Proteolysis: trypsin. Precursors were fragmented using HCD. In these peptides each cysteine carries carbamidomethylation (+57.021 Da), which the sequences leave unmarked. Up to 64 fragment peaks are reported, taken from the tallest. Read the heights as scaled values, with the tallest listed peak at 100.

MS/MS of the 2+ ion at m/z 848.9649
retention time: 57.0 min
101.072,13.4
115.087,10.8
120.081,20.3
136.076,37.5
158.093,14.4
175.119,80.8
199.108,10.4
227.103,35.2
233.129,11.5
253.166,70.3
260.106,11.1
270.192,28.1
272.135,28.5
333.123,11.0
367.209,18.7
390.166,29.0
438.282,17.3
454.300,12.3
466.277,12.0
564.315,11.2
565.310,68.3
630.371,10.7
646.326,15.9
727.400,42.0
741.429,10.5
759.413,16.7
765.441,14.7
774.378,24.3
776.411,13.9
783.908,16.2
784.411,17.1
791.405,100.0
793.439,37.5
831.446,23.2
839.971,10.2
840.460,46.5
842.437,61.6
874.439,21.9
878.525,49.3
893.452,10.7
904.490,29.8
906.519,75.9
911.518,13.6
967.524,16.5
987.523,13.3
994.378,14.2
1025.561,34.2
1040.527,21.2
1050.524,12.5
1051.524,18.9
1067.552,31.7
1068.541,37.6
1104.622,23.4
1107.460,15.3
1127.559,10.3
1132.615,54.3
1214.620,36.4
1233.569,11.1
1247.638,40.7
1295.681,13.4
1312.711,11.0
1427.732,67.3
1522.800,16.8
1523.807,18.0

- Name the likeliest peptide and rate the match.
  IRGGVFYIPEYLNR
Probability: 99%
Lower-ranked matches: nothing close

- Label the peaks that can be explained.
  175.119  y1
565.310  y4
791.405  y6
904.490  y7
1067.552  y8
1214.620  y9
1427.732  y12
270.192  b2
630.371  b6
793.439  b7
906.519  b8
1132.615  b10
1295.681  b11
1522.800  b13
158.093  y1-NH3
272.135  y2-NH3
774.378  y6-NH3
1050.524  y8-NH3
783.908  y13-NH3^2
253.166  b2-NH3
367.209  b4-NH3
466.277  b5-NH3
776.411  b7-NH3
765.441  a7
878.525  a8
1104.622  a10
199.108  int PE-CO
227.103  int PE
390.166  int PEY
120.081  immonium F
136.076  immonium Y
784.411  y13-NH3^2 isotope
1523.807  b13 isotope

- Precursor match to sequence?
  Compared with the calculated m/z (848.9621), the error amounts to +3.3 ppm.

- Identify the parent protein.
  5'-AMP-activated protein kinase catalytic subunit alpha-2 (PRKAA2, P54646), residues 226 to 239.